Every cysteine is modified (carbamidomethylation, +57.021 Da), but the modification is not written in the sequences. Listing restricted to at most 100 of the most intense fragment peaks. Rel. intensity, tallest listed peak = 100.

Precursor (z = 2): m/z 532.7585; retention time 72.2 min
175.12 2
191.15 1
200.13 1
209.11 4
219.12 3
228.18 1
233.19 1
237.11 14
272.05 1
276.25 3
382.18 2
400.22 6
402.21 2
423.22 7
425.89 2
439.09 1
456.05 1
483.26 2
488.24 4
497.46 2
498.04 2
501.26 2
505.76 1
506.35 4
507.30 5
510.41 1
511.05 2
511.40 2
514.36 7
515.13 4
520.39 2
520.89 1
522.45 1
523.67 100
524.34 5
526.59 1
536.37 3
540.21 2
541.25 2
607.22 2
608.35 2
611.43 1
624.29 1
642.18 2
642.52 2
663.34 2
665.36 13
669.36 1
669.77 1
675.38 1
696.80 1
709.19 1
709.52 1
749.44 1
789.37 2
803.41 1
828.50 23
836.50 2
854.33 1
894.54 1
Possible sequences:
1) [Formyl]-AHYELFTR | probable, 85%
2) none of these | outside chance, 15%
Modified residues: formylation on the N-terminus; Molecular formula: C49H69N13O14; Calculated mass: 1063.5087 Da; Precursor mass error: -5.9 ppm; Intensity explained: 68%; Bonds covered: 7 of 7; Protein: sulfate adenylyltransferase (AB1Y20_018687, A0AB34JS56); Position in protein: 220-227; Organism: Prymnesium parvum; Residues the ladder does not order: none
Assigned peaks: 175.12 = y1; 209.11 = a2; 219.12 = b2-18; 237.11 = b2; 276.25 = y2; 400.22 = b3; 423.22 = y3; 483.26 = y7^2; 501.26 = a4; 523.67 = precursor-18^2; 536.37 = y4; 642.18 = b5; 665.36 = y5; 789.37 = b6; 828.50 = y6

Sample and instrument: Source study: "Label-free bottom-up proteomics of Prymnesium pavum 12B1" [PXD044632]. The material is from Prymnesium parvum. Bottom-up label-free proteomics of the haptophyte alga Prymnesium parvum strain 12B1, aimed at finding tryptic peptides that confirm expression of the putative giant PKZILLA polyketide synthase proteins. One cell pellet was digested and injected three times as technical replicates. Sample conditions: strain: 12B1; material: lyophilized cell pellet; extract: tryptic peptides (urea/SDS lysate). Peptides were produced with trypsin as the protease. MS instrument: Orbitrap Fusion | fragmentation: CID. Fragment tolerance: 0.5 m/z.